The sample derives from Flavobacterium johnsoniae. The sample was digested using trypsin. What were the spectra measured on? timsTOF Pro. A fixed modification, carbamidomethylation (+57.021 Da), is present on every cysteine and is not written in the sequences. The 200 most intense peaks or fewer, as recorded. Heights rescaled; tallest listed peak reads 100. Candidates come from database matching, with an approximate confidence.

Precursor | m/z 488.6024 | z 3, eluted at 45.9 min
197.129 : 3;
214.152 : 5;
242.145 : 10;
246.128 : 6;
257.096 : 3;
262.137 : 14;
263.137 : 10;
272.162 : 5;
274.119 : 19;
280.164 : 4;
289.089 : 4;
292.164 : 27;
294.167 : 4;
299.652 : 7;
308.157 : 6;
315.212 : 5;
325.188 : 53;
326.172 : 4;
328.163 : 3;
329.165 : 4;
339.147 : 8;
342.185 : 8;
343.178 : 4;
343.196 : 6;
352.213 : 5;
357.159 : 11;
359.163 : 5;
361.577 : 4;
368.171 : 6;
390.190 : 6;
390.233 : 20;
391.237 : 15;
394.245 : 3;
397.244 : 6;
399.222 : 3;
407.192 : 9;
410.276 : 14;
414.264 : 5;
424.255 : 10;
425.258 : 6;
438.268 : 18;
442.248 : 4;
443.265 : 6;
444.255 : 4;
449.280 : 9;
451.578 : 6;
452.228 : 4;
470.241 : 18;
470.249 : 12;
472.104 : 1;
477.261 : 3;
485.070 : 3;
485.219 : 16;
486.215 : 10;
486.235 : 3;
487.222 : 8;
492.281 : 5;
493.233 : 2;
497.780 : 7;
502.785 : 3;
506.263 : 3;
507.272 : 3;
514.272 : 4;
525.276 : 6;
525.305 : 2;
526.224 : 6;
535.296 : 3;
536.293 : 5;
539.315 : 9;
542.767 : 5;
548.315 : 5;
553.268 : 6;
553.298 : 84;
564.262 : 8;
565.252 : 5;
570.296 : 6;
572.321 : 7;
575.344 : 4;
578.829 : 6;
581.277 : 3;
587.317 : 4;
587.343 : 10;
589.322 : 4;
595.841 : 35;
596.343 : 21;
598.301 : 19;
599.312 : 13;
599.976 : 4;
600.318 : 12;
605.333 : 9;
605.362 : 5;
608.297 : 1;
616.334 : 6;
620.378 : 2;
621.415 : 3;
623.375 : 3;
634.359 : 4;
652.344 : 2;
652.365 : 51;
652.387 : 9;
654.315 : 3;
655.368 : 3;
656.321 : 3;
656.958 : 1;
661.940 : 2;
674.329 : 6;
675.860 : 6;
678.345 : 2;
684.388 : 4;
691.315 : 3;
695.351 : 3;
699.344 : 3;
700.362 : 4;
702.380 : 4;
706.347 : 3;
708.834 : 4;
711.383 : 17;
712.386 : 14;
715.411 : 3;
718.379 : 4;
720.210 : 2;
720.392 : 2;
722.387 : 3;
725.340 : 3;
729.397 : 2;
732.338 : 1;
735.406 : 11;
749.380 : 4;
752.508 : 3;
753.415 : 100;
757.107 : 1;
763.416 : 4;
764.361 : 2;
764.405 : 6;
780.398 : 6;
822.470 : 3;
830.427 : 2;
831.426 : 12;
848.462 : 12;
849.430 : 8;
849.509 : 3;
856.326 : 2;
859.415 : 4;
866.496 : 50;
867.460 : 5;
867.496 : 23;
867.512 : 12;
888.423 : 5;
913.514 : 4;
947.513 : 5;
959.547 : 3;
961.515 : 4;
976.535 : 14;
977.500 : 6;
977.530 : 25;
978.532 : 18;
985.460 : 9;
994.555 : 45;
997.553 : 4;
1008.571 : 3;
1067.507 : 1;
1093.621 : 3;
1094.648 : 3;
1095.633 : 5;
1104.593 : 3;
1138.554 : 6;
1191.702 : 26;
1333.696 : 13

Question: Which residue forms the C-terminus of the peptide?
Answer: The residue is lysine (K).

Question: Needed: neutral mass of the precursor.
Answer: 1462.785 Da; that is (m/z − 1.00728) times 3.

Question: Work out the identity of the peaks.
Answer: int(PV) (197.129), a2 (246.128), y2 (262.137), int(VY) (263.137), b2 (274.119), int(YK) (292.164), int(PVQ) (325.188), a3 (343.178), int(QIT) (343.196), int(CPV) (357.159), y3 (390.233), int(YKD) (407.192), int(PVQI) (438.268), a4 (442.248), b4-H2O (452.228), b4 (470.241), int(CPVQ) (485.219), int(TVYK) (492.281), y8(2+) (497.780), int(VYKD) (506.263), int(PVQIT) (539.315), y4 (553.298), b5-NH3 (581.277), y10(2+) (595.841), y10(2+)+i (596.343), b5 (598.301), y5-H2O (634.359), y5 (652.365), y11(2+) (675.860), b6 (711.383), b6+i (712.386), y6-H2O (735.406), y6 (753.415), y7 (866.496), y7+i (867.496), y8-H2O (976.535), y8-NH3 (977.530), y8-NH3+i (978.532), y8 (994.555), y9 (1093.621), y11-NH3 (1333.696)

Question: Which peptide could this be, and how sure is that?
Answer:
1. ICPVQITVYKDK, probability 99%